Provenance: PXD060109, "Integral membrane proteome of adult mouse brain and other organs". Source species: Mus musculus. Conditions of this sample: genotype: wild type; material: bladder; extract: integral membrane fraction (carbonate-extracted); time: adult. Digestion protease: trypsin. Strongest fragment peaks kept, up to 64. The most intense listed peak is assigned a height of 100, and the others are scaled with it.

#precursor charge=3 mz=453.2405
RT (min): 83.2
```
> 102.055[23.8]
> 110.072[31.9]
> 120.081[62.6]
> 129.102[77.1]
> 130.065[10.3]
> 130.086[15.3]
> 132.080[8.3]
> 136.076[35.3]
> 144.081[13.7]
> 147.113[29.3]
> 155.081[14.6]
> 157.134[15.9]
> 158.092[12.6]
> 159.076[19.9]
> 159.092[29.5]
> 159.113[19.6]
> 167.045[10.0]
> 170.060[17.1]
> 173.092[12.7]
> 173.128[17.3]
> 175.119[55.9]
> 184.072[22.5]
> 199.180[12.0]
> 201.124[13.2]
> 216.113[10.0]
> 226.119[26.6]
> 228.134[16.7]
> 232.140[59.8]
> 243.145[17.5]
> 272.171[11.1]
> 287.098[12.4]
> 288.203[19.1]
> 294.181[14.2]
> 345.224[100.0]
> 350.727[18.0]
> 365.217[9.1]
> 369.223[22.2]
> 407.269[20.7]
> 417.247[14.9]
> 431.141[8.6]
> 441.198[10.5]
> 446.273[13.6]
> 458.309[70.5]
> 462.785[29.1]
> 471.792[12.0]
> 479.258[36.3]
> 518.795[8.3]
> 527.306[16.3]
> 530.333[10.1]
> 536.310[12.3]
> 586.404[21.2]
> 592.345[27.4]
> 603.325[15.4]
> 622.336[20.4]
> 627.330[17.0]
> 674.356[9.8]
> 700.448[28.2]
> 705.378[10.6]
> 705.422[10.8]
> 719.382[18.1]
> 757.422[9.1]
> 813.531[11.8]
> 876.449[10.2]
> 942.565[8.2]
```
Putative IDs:
#1 ND(cam)EELNKLLGR 0.60
#2 (cam)-NDEELNKLLGR 0.30
Precursor neutral mass: 1356.700 Da
Annotation, taking the likeliest candidate:
```
> 102.055[23.8] [immonium E]
> 110.072[31.9] [?]
> 120.081[62.6] [?]
> 129.102[77.1] [?]
> 130.065[10.3] [?]
> 130.086[15.3] [?]
> 132.080[8.3] [?]
> 136.076[35.3] [?]
> 144.081[13.7] [?]
> 147.113[29.3] [?]
> 155.081[14.6] [?]
> 157.134[15.9] [?]
> 158.092[12.6] [y1-NH3]
> 159.076[19.9] [?]
> 159.092[29.5] [?]
> 159.113[19.6] [?]
> 167.045[10.0] [?]
> 170.060[17.1] [?]
> 173.092[12.7] [?]
> 173.128[17.3] [?]
> 175.119[55.9] [y1]
> 184.072[22.5] [?]
> 199.180[12.0] [?]
> 201.124[13.2] [?]
> 216.113[10.0] [?]
> 226.119[26.6] [?]
> 228.134[16.7] [?]
> 232.140[59.8] [y2]
> 243.145[17.5] [?]
> 272.171[11.1] [?]
> 287.098[12.4] [b2]
> 288.203[19.1] [?]
> 294.181[14.2] [?]
> 345.224[100.0] [y3]
> 350.727[18.0] [y6++]
> 365.217[9.1] [?]
> 369.223[22.2] [?]
> 407.269[20.7] [y7++]
> 417.247[14.9] [?]
> 431.141[8.6] [internal-D(cam)EE]
> 441.198[10.5] [?]
> 446.273[13.6] [?]
> 458.309[70.5] [y4]
> 462.785[29.1] [y8-H2O++]
> 471.792[12.0] [y8++]
> 479.258[36.3] [?]
> 518.795[8.3] [?]
> 527.306[16.3] [y9-H2O++]
> 530.333[10.1] [?]
> 536.310[12.3] [y9++]
> 586.404[21.2] [y5]
> 592.345[27.4] [?]
> 603.325[15.4] [?]
> 622.336[20.4] [y10++]
> 627.330[17.0] [?]
> 674.356[9.8] [?]
> 700.448[28.2] [y6]
> 705.378[10.6] [?]
> 705.422[10.8] [?]
> 719.382[18.1] [?]
> 757.422[9.1] [?]
> 813.531[11.8] [y7]
> 876.449[10.2] [?]
> 942.565[8.2] [y8]
```